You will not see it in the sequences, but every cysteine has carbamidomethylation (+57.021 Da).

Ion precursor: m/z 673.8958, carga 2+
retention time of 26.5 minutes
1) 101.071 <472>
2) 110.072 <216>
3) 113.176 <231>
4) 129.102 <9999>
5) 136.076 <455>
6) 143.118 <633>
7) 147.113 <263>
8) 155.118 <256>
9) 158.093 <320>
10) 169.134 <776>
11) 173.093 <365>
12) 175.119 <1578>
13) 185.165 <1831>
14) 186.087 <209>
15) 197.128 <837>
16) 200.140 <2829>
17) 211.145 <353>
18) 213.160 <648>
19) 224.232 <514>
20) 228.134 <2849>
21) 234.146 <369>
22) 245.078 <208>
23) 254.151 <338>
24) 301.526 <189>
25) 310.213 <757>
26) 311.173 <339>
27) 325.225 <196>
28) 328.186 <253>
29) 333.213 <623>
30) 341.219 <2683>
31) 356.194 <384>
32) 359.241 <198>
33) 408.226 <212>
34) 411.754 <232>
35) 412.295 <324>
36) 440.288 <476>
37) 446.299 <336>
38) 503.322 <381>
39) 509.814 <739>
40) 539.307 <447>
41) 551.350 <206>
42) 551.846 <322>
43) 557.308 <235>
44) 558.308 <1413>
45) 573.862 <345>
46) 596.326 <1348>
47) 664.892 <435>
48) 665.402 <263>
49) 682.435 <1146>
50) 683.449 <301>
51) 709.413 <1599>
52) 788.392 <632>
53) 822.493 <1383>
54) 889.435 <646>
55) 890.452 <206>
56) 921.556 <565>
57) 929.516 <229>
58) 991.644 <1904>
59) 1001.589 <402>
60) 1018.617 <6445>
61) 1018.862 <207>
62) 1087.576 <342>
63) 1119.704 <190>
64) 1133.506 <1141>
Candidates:
- EAKPVILGHVQR (90%)
Modified residues: none
Mass error: -4.4 ppm
Backbone bonds with an ion: 8 of 11
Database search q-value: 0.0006
From protein: ATP-dependent 6-phosphofructokinase (pfkA, A0ABY6IBV3)
Position in protein: 264-275
Residues the ladder does not order: E1-A2, H9-Q11
Peak assignments: y9 = 1018.617; y6 = 709.413; y1 = 175.119; y7 = 822.493; y5 = 596.326; internal PVI = 310.213; y9++ = 509.814; y8 = 921.556; immonium Q = 101.071; y4 = 539.307; p-H2O++ = 664.892; y9-NH3 = 1001.589; a2 = 173.093; y10++ = 573.862; b3-H2O = 311.173; y1-NH3 = 158.093; y7++ = 411.754; immonium H = 110.072; b4-H2O = 408.226; internal KPV = 325.225
Probably mixed in: LVDETNGEELAR/2 at m/z 673.33, with b2 = 213.160; b3 = 328.186; y3 = 359.241; y7 = 788.392; y8 = 889.435; y10 = 1133.506

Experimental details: Derived from Streptomyces peucetius subsp. caesius. Biomass lysed in SDS buffer, chloroform-methanol precipitation, RapiGest, DTT/iodoacetamide, trypsin digestion, StageTip C18 desalting; nanoLC (HSS T3 C18) on Q Exactive HF, positive DDA, MaxQuant LFQ. The digest was prepared with trypsin. Peptides were fragmented with HCD and the spectra were recorded on Q Exactive HF.